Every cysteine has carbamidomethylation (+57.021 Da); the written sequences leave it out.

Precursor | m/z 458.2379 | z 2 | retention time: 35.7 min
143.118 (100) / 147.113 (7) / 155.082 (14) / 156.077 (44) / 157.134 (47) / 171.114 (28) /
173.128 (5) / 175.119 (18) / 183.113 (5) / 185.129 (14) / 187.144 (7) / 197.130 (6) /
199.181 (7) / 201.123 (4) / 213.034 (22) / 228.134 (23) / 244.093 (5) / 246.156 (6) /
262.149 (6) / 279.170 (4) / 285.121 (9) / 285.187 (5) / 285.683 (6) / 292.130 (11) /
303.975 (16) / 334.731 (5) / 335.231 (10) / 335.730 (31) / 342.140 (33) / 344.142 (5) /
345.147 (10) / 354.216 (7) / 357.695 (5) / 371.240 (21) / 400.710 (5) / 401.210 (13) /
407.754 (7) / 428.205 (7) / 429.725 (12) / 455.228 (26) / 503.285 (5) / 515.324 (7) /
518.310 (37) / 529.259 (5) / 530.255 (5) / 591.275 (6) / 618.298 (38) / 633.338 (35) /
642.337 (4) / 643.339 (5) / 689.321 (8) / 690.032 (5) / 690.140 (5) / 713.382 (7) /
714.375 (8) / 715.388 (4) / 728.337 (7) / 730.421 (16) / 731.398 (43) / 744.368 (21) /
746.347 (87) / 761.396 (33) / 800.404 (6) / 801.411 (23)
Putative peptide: GPQDFPVR
Conf.: 99%
PTMs: none; Molecular formula: C41H62N12O12; Theoretical neutral mass: 914.4610 Da; Mass error: +0.3 ppm; Share of listed intensity explained: 19%; Bonds covered: 6 of 7; Taxon: Danio rerio; Residues the ladder does not order: P6-V7
Matched peaks:
b2: 155.082
y1: 175.119
y3-NH3: 354.216
y3: 371.240
y7++: 429.725
y4: 518.310
y5: 633.338
y6-NH3: 744.368
y6: 761.396

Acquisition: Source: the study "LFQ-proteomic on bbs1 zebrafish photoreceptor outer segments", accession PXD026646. Origin (species): Danio rerio. Sample details: material: photoreceptor outer segments (retina); genotype: bbs1 knockout; time: adult, 5 months; extract: sucrose gradient enriched outer segments. The protease here was trypsin. Run on Q Exactive HF, fragmented with HCD.